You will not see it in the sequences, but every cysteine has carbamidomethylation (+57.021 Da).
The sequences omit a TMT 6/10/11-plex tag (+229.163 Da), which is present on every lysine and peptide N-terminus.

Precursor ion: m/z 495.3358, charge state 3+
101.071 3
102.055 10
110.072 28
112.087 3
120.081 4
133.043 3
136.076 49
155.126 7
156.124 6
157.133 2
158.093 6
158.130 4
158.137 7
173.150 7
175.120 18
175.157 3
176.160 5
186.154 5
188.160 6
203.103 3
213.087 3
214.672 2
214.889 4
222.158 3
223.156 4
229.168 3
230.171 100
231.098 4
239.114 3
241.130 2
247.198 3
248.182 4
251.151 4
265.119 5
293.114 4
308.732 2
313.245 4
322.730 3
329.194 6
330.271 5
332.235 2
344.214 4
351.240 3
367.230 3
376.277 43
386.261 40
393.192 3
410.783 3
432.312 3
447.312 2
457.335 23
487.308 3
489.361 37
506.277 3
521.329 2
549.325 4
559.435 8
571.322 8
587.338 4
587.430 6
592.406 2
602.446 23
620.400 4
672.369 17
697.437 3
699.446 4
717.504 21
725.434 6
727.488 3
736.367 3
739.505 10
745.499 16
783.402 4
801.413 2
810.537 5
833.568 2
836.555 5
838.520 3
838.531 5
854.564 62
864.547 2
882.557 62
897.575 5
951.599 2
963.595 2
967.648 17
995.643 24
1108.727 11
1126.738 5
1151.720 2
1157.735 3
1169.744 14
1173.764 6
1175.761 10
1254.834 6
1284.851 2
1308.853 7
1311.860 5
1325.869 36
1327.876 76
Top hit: KGTHLLK 0.99
Calculated monoisotopic mass: 1482.9855 Da; Precursor mass error: +0.1 ppm; Backbone bonds with an ion: 6 of 6; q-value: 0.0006; Protein: Transcription elongation factor SPT6 (SUPT6H, Q7KZ85); Organism: Homo sapiens; Stretches of unproven order: none
Matched peaks: 110.072: Imm-H, 230.171: tag ion, 322.730: b2++, 376.277: y1, 489.361: y2, 559.435: a1, 587.430: b1, 602.446: y3, 717.504: a3, 727.488: b3-H2O, 739.505: y4, 745.499: b3, 854.564: a4, 864.547: b4-H2O, 882.557: b4, 897.575: y6, 967.648: a5, 995.643: b5, 1108.727: b6

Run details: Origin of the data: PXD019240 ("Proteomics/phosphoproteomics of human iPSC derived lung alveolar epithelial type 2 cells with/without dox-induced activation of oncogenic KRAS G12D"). The sample material stems from Homo sapiens. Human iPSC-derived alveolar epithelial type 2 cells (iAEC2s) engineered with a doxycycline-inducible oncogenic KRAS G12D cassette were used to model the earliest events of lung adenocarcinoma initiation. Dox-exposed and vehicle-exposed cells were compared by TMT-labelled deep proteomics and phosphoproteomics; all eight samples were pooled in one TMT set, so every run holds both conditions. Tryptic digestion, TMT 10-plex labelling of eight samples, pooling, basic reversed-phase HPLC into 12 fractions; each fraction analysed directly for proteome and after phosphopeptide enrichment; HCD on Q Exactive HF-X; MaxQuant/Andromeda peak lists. Sample conditions: strain: iPSC line with NKX2-1 GFP and SFTPC tdTomato reporters; material: iPSC-derived alveolar epithelial type 2 cells; genotype: doxycycline-inducible KRAS G12D in AAVS1; extract: whole proteome; tmt mix: doxycycline vs vehicle. Digestion protease: trypsin. Mass spectrometer used: Q Exactive HF-X. Fragment m/z values are singly charged equivalents where a charge could be assigned, and as recorded otherwise.